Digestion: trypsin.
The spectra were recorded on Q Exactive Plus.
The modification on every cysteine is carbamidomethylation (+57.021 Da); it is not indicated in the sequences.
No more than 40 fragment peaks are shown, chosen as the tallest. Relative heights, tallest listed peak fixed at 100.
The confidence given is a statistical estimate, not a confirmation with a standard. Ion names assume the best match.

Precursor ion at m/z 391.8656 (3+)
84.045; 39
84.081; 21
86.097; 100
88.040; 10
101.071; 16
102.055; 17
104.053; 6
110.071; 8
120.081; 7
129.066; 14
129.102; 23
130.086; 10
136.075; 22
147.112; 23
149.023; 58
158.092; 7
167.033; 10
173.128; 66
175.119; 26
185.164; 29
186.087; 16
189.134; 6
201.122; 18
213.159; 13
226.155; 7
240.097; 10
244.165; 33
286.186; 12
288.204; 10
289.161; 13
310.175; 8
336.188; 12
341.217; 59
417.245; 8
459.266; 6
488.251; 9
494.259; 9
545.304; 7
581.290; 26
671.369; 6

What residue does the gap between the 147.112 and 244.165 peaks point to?
The two peaks differ by 97.053; this matches proline (P), residue mass 97.053.

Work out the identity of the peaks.
- 147.112: y1 +K
- 244.165: y2 +P
- 341.217: y3 +P
- 488.251: y4 +M(ox)
- 213.159: b2 +IV
- 129.102: y1-H2O
- 130.086: y1-NH3
- 226.155: y2-H2O
- 185.164: a2
- 84.045: E-H2O immonium
- 84.081: K-NH3 immonium
- 86.097: L/I immonium
- 88.040: D immonium
- 101.071: Q immonium
- 102.055: E immonium
- 104.053: M immonium

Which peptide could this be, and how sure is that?
IVEQDTM(ox)PPK
Certainty: 99%

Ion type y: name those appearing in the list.
y1, y2, y3 and y4.